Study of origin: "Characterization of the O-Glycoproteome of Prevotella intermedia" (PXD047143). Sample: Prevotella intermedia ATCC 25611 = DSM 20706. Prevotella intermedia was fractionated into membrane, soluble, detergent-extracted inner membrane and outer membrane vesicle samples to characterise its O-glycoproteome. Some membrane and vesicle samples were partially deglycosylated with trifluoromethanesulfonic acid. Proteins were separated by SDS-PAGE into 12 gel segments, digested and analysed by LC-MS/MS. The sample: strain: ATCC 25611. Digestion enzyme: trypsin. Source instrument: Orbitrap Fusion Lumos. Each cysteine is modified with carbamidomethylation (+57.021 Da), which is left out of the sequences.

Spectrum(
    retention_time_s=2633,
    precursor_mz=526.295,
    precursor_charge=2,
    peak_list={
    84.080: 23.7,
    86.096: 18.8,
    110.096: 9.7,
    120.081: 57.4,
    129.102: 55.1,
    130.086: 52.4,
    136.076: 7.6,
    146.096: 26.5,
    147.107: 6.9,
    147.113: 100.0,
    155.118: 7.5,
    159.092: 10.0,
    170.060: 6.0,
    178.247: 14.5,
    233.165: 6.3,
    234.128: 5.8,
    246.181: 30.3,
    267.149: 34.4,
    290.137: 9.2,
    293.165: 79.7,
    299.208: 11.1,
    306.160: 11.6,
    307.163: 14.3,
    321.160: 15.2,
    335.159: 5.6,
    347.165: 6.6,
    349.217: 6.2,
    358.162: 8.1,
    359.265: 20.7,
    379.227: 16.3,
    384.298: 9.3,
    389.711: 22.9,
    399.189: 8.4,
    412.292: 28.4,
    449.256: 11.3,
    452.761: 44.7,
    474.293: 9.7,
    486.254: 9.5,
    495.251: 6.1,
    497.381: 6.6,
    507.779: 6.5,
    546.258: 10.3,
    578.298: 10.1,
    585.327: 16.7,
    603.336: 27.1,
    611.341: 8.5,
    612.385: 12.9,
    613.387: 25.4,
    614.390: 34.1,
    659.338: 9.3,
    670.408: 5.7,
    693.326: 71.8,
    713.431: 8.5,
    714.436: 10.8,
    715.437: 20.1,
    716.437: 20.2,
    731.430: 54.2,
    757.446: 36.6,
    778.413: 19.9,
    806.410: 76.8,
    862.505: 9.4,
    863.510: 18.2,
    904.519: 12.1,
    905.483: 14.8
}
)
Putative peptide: none found
Precursor neutral mass: 1050.575 Da